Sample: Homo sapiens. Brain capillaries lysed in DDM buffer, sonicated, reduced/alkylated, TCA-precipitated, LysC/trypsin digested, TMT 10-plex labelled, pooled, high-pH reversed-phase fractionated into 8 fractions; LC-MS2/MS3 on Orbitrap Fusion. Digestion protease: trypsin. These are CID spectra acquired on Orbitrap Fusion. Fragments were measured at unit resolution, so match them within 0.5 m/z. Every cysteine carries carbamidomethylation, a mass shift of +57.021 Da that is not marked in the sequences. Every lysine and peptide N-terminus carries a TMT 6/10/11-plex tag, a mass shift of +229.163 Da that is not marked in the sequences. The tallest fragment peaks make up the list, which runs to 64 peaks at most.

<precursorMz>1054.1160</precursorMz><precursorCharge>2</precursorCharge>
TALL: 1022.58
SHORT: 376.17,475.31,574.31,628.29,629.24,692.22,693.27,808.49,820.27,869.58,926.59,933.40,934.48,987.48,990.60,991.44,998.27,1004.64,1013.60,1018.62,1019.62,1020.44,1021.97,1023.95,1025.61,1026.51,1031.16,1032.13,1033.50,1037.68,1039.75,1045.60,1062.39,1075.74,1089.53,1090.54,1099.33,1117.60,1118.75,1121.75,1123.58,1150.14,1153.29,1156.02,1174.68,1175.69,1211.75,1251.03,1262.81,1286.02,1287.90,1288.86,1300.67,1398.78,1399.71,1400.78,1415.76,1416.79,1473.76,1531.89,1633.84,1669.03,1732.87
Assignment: SM(ox)LDQLGVPLYAVVK
Match confidence: almost certain, 99%
Modifications: oxidation on M2
Elemental formula: C91[13C]8H165N19[15N]2O26S
Theoretical neutral mass: 2106.2164 Da
Precursor error: +0.5 ppm
Matched intensity: 21%
Bond coverage: 7 of 14
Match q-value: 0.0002
From protein: Peroxiredoxin-like 2A (PRXL2A, Q9BRX8)
Position in protein: 100-114
Taxon: Homo sapiens
Order not fixed by the main ion series: S1-D4, Q5-L6, P9-L10, Y11-V13
Assignments: 1018.62: y7 | 1089.53: b8 | 628.29: y4-NH3 | 1415.76: y11 | 692.22: b4 | 1174.68: y9 | 376.17: y1 | 629.24: y4-NH3 iso1 | 990.60: b7 | 933.40: b6 | 693.27: b4 iso1 | 475.31: y2 | 991.44: b7 iso1 | 808.49: y5